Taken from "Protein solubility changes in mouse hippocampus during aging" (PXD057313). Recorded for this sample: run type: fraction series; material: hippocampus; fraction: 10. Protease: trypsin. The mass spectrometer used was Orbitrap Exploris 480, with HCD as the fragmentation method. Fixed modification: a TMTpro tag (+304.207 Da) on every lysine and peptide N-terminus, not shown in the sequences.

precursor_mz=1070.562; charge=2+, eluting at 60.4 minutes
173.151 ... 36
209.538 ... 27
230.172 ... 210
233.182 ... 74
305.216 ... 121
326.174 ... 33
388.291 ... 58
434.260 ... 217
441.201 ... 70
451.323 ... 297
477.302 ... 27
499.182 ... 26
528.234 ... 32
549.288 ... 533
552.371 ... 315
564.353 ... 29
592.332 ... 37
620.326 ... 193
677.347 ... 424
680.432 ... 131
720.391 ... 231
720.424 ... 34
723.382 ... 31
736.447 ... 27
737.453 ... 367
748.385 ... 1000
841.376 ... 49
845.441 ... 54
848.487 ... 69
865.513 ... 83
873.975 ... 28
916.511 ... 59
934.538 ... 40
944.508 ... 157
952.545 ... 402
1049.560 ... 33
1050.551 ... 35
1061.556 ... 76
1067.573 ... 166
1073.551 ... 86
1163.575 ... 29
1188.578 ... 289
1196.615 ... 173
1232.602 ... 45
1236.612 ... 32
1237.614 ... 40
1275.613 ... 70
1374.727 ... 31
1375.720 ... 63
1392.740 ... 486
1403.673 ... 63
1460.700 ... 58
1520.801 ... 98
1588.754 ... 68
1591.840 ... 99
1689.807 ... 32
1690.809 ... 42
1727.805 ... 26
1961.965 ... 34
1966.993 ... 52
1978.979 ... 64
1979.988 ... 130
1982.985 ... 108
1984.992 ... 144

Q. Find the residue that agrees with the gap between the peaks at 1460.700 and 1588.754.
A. Between the peaks lies a gap of 128.054, matching glutamine (Q), for which the residue mass is 128.059.

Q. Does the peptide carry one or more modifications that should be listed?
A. Modifications to report: none.

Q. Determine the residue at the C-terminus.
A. Residue: lysine (K).

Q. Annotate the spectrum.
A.
451.323 y1 +K
552.371 y2 +T
680.432 y3 +Q
737.453 y4 +G
865.513 y5 +Q
952.545 y6 +S
1067.573 y7 +D
1196.615 y8 +E
1392.740 y10 +PV
1520.801 y12 +GA
1591.840 y13 +A
434.260 b1 +E
549.288 b2 +D
620.326 b3 +A
677.347 b4 +G
748.385 b5 +A
845.441 b6 +P
944.508 b7 +V
1073.551 b8 +E
1188.578 b9 +D
1275.613 b10 +S
1403.673 b11 +Q
1460.700 b12 +G
1588.754 b13 +Q
1689.807 b14 +T
720.424 y4-NH3
848.487 y5-NH3
934.538 y6-H2O
1049.560 y7-H2O
1050.551 y7-NH3
1374.727 y10-H2O
1375.720 y10-NH3
723.382 y11-H2O²⁺
592.332 a3
720.391 a5
916.511 a7
1061.556 parent-H2O²⁺
326.174 int. PVE
441.201 int. PVED
528.234 int. PVEDS
305.216 intact tag
1690.809 b14 13C

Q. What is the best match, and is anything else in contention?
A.
1. EDAGAPVEDSQGQTK (99%)

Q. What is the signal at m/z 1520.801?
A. The identity of the m/z 1520.801 peak is y12: the last 12 residues (GAPVEDSQGQTK), charge 1+.

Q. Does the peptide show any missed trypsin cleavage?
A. The peptide contains none.

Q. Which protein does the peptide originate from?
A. Secretogranin-1 (Chgb, P16014), residues 102 to 116.